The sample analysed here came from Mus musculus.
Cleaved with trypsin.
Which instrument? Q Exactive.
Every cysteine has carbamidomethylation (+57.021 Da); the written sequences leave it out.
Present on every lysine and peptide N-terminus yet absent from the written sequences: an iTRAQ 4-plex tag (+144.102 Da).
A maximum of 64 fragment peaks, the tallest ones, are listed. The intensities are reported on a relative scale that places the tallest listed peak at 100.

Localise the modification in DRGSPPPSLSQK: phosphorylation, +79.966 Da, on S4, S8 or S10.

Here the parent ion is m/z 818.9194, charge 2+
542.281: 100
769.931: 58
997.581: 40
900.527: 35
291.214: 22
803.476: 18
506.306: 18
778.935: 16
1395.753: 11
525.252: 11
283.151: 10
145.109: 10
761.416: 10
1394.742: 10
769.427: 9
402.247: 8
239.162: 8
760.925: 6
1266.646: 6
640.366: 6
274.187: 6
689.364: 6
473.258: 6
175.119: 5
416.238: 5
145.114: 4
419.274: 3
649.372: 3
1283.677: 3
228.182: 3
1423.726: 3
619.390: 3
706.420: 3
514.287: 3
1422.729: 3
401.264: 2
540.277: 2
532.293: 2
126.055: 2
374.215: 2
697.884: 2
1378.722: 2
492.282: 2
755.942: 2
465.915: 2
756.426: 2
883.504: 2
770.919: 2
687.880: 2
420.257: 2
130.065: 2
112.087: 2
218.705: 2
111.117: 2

The ions y6 at 803.476, y7 at 900.527 and y8 at 997.581 fit S4 and not S8. The assignment to S4 agrees with y6 at 803.476, y7 at 900.527 and y8 at 997.581, while the assignment to S10 does not. The modification is on S4: DRGS(+79.97)PPPSLSQK.

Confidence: 0.99
Fragment matches: 542.281 b4-H3PO4, 769.931 parent-H3PO4^2+, 997.581 y8, 900.527 y7, 291.214 y1, 803.476 y6, 506.306 y3, 145.109 intact tag, 640.366 y11-H3PO4^2+, 274.187 y1-NH3, 473.258 b3, 416.238 b2, 419.274 y2, 619.390 y4, 706.420 y5, 401.264 y2-H2O, 492.282 int(PPPSL), 883.504 y7-NH3, 112.087 imm(R-NH3)